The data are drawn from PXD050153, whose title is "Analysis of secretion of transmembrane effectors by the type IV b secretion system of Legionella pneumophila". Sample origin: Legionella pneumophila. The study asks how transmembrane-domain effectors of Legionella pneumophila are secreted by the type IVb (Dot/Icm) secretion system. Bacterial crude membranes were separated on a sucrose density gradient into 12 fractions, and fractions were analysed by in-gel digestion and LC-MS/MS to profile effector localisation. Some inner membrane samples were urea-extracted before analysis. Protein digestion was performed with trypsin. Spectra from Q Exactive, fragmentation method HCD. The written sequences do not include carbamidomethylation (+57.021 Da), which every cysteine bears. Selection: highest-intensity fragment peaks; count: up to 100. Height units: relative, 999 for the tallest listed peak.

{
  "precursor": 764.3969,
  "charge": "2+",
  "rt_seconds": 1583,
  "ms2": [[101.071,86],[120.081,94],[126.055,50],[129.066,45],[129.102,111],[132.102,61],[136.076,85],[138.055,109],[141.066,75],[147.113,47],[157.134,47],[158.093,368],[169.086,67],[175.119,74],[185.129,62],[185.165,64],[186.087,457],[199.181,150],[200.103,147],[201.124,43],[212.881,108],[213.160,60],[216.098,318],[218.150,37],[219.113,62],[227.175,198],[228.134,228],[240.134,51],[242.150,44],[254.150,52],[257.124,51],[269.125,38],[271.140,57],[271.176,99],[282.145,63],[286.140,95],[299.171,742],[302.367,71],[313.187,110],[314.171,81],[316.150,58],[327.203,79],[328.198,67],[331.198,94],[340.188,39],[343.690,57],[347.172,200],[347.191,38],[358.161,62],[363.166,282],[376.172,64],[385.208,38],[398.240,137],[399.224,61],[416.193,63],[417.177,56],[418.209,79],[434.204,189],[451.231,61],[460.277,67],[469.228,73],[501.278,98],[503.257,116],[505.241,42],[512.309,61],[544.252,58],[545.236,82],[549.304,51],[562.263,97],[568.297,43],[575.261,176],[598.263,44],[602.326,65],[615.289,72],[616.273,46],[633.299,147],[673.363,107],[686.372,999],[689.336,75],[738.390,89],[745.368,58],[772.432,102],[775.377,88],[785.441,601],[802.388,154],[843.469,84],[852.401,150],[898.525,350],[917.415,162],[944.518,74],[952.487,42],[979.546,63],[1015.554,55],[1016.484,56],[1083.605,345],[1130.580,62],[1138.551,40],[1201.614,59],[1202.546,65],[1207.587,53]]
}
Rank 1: LLVDAVDGPM(ox)PQTR
Confidence: 0.90
Mods: oxidation on M10
Organism: Legionella pneumophila
Precursor neutral mass: 1526.779 Da
Cleavage: one end was not made by the enzyme
Marked peaks: imm(Q) 101.071; y1-NH3 158.093; y1 175.119; a2 199.181; b2 227.175; y4 501.278; b5 512.309; y7-CH4SO 738.390; y6 745.368; y7 802.388; y8 917.415; y9-CH4SO 952.487; y9 1016.484; y11-CH4SO 1138.551; y11 1202.546